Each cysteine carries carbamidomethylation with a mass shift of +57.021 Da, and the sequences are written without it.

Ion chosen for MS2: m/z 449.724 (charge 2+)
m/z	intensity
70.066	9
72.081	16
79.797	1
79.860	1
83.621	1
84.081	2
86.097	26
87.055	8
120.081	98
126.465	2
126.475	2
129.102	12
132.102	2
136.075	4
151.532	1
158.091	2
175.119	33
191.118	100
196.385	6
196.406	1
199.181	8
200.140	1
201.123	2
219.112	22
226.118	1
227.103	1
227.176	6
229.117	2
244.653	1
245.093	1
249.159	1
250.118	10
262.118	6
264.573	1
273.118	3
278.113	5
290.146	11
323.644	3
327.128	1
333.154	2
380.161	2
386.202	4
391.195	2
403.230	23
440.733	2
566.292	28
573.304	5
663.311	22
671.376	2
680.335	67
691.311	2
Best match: AFNYLDR [very high]
Theoretical neutral mass: 897.4345 Da
Cleavages seen: 5 of 6
Organism: Sordaria macrospora
Order not fixed by the main ion series: A1-F2
Assignments:
- 175.12: y1
- 290.15: y2
- 403.23: y3
- 566.29: y4
- 680.34: y5
- 219.11: b2
- 333.15: b3
- 158.09: y1-NH3
- 273.12: y2-NH3
- 386.20: y3-NH3
- 663.31: y5-NH3
- 191.12: a2
- 201.12: int. LD-CO
- 229.12: int. LD
- 250.12: int. NY-CO
- 262.12: int. FN
- 278.11: int. NY
- 391.20: int. NYL
- 86.10: imm(L/I)
- 87.06: imm(N)
- 120.08: imm(F)
- 136.08: imm(Y)

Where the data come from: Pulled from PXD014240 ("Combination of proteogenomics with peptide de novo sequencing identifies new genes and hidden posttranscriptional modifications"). Biological source: Sordaria macrospora. Experimental condition: strain: R19027 (wild type); genotype: wild type; genome: PRJNA391581; material: mycelium; time: 7 days; medium: BMM liquid medium; method: trypsin digestion, pH 8. The protease used was trypsin.